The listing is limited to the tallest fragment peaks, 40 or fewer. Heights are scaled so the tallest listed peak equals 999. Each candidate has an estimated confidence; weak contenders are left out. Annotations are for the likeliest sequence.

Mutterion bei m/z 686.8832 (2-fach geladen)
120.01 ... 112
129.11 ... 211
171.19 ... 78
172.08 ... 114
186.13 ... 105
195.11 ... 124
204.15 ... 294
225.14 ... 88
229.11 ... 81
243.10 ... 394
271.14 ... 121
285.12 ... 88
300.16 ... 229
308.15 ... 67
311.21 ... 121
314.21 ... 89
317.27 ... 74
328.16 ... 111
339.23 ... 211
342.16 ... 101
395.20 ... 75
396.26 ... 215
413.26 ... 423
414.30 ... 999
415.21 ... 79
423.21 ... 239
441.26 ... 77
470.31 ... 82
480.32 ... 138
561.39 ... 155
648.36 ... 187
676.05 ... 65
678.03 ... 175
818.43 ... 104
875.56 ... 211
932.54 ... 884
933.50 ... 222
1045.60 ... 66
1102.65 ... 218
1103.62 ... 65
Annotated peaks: 414.30 [y4], 932.54 [y10], 413.26 [a6], 243.10 [a4], 204.15 [y2], 423.21 [b6-18], 300.16 [a5 or y3-17], 933.50 [y10 M+1], 1102.65 [y12], 396.26 [y4-18], 129.11 [y1-18], 875.56 [y9], 648.36 [y6], 678.03 [precursor-18(2+)], 561.39 [y5], 480.32 [b7-18], 271.14 [b4], 172.08 [b3], 120.01 [imm. F], 328.16 [b5], 186.13 [y2-18], 818.43 [y8], 470.31 [a7], 415.21 [y4 M+1], 441.26 [b6], 317.27 [y3], 1045.60 [y11], 1103.62 [y12 M+1]
Ranking:
1. GGGVGLGGGLSFPIGK [0.99]
Precursor error: +0.6 ppm
Observed mass: 1371.752 Da
Residues whose order the peaks leave open: G9-L10, G15-K16

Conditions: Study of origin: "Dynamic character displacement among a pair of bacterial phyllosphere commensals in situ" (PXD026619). The study covers Rhizobium sp. Leaf68 and Sphingomonas sp. Leaf257. The peptides come from proteins digested with trypsin. Acquisition details: instrument Orbitrap Fusion, fragmentation HCD. Fragment m/z values are accurate only to about 0.5.